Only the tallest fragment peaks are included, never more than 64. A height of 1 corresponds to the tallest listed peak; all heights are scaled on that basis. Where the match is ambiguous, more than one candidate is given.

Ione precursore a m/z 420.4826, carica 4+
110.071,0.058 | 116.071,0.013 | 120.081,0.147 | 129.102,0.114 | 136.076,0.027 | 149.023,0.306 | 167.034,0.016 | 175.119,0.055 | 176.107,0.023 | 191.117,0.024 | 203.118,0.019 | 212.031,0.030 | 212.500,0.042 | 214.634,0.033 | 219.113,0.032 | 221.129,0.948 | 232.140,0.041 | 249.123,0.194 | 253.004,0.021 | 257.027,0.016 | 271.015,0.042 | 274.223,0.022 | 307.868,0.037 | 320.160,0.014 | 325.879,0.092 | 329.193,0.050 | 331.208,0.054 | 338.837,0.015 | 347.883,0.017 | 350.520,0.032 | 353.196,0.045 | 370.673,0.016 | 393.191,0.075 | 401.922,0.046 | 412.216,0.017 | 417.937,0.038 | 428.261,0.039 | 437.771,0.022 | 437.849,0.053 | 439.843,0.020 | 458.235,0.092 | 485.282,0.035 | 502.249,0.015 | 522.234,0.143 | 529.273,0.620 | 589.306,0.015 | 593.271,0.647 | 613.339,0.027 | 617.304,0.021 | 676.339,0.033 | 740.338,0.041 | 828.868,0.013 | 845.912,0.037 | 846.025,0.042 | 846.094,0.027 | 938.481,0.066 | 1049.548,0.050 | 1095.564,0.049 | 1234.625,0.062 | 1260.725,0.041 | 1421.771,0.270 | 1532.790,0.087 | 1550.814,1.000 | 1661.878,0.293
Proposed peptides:
  KEGLRGPRGDQGPVGR - almost certain
Calculated monoisotopic mass: 1677.9023 Da
Precursor error: -0.6 ppm
Cleavages seen: 9 of 15
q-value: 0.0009
Source protein: Collagen alpha-2(I) chain (COL1A2, P08123)
Measured neutral mass: 1677.901 Da
Annotation:
ion	m/z
y1 +R	175.119
y2 +G	232.140
y3 +V	331.208
y4 +P	428.261
y4 2+	214.634
y5 +G	485.282
y6 +Q	613.339
y11	1095.564
y14 +GLR	1421.771
y15 +E	1550.814
y15-H2O	1532.790
b10-NH3	1049.548
b11-NH3 2+	589.306
b12-NH3	1234.625

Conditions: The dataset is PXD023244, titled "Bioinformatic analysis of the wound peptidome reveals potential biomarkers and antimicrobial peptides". The analysed material came from Homo sapiens. Wound fluid mixed with 8 M urea plus RapiGest, 30 kDa cut-off filtration, filtrate peptides analysed by C18 nanoLC-MS/MS on Orbitrap Fusion or Q Exactive HF-X, top-20 data-dependent acquisition, label free. Sample conditions: material: wound fluid; method: Q Exactive HF-X, label free, data-dependent acquisition. The workflow contained no protease digestion step.